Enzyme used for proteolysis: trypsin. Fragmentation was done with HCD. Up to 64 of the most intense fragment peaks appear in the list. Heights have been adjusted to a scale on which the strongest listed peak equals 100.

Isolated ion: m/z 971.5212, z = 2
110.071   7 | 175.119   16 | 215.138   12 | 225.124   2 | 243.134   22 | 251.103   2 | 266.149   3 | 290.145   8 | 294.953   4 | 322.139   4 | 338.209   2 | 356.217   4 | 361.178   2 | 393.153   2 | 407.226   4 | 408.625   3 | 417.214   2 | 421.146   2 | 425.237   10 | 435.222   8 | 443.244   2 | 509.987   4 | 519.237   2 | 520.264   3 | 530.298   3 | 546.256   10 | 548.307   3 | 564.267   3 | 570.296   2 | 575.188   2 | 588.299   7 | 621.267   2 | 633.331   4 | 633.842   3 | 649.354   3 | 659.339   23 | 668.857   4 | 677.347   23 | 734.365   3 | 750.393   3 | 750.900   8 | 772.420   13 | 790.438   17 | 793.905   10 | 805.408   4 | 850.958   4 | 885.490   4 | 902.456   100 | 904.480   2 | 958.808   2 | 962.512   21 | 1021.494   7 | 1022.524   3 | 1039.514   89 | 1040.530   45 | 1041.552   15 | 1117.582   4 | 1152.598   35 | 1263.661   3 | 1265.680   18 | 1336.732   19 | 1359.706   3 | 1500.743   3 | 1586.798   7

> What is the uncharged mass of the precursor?
(m/z − 1.00728) × 2 = 1941.028 Da.

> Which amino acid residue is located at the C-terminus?
The residue is arginine (R).

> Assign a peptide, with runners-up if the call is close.
Q(deam)LLSYALIHPATTLEDR
Reliability: 90%

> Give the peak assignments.
imm H	110.07
y(1)	175.12
a(2)	215.14
b(2)-H2O	225.12
b(2)	243.13
SY internal	251.10
y(2)	290.15
SYA internal	322.14
b(3)-H2O	338.21
b(3)	356.22
b(4)-H2O	425.24
LSYA internal	435.22
b(4)	443.24
y(9)++	520.26
b(5)-H2O	588.30
a(6)	649.35
b(6)-H2O	659.34
y(12)++	668.86
b(6)	677.35
y(6)	734.37
y(13)++	750.39
b(7)-H2O	772.42
b(7)	790.44
y(14)++	793.91
y(7)	805.41
y(8)	902.46
p-H2O++	962.51
y(9)-H2O	1021.49
y(9)	1039.51
y(10)	1152.60
y(11)	1265.68
y(12)	1336.73
y(14)	1586.80

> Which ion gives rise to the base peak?
The identity of the m/z 902.456 peak is y(8): the last 8 residues (PATTLEDR), charge 1+.

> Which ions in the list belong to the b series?
b2, b3, b4, b6 and b7.